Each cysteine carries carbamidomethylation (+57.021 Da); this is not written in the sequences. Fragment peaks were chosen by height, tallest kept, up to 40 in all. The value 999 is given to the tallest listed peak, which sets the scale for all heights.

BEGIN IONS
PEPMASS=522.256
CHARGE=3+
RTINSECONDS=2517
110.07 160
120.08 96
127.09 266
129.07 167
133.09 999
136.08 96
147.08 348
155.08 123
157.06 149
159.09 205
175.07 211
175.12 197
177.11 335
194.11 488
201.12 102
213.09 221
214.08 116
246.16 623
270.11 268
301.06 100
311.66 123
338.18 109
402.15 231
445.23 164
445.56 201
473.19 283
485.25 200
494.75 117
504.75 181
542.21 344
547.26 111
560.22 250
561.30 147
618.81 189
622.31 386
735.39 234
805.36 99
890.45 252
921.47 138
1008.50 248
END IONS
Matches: {"SSGPDLSWLHFYR": "confident, 99%"}
PTMs: none
Formula: C73H101N19O20
Calculated mass: 1563.7470 Da
Bond coverage: 11 of 12
Species: Homo sapiens
Residues the ladder does not order: none
Assigned peaks: 622.31 y4, 147.08 a2, 270.11 int(GPD), 1008.50 y7, 735.39 y5, 175.07 b2, 159.09 imm W, 445.56 y10 3+ M+1, 485.25 y3, 175.12 y1, 618.81 y9 2+, 504.75 y7 2+, 445.23 y10 3+, 110.07 imm H, 157.06 b2-H2O, 561.30 y8 2+, 921.47 y6, 311.66 y4 2+, 214.08 b3-H2O, 338.18 y2, 120.08 imm F, 136.08 imm Y

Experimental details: The sample was prepared from Homo sapiens. The study characterises the normal human urinary proteome and endogenous peptidome as a reference for biomarker discovery. Urine from six healthy individuals was separated by ultrafiltration into a protein fraction and an endogenous peptide fraction, which were each fractionated and analysed by LC-MS/MS in duplicate injections. Sample conditions: material: urine; clinical group: healthy; extract: protein fraction (ultrafiltration retentate, digested); fraction: fraction 7-9; method: LC-MS/MS, Q Exactive. Fragmentation used: HCD.